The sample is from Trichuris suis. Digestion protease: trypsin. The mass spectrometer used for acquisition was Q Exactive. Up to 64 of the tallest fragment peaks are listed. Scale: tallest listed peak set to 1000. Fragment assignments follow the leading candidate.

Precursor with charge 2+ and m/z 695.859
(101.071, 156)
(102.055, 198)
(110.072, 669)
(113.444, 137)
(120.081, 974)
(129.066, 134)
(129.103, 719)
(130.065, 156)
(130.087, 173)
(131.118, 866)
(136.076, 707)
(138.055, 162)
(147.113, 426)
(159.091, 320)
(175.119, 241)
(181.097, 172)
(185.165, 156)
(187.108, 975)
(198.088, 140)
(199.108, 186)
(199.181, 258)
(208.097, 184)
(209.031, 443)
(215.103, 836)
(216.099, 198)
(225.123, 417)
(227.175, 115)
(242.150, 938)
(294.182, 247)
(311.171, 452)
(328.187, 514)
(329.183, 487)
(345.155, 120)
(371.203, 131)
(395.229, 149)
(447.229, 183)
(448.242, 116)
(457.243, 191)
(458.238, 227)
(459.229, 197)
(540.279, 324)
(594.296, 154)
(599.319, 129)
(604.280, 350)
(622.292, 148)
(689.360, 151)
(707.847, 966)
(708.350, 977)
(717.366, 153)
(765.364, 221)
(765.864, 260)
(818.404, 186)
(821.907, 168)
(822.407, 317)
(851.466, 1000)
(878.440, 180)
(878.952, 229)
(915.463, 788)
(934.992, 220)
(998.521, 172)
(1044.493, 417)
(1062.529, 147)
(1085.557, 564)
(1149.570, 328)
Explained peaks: 147.11 [y1 +K]; 294.18 [y2 +F]; 457.24 [y3 +Y]; 604.28 [y4 +M[Oxidation]]; 717.37 [y5 +I]; 818.40 [y6 +T]; 915.46 [y7 +P]; 458.24 [y7^2]; 1062.53 [y8 +F]; 1149.57 [y9 +S]; 242.15 [b2 +IQ]; 329.18 [b3 +S]; 129.10 [y1-H2O]; 130.09 [y1-NH3]; 540.28 [y4-CH4SO]; 851.47 [y7-CH4SO]; 225.12 [b2-NH3]; 311.17 [b3-H2O]; 459.23 [b4-NH3]; 622.29 [int. PTIM[Oxidation]Y]; 101.07 [imm. Q]; 120.08 [imm. F]; 136.08 [imm. Y]
Interpretation: IQSFPTIM[Oxidation]YFK (0.99)
Calculated mass: 1389.7003 Da
Matched intensity: 43%
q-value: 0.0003
Source protein: Protein disulfide-isomerase (M513_06612, A0A085N2H7)
Taxon: Trichuris suis
Precursor neutral mass: 1389.703 Da
Residues whose order the peaks leave open: I1-Q2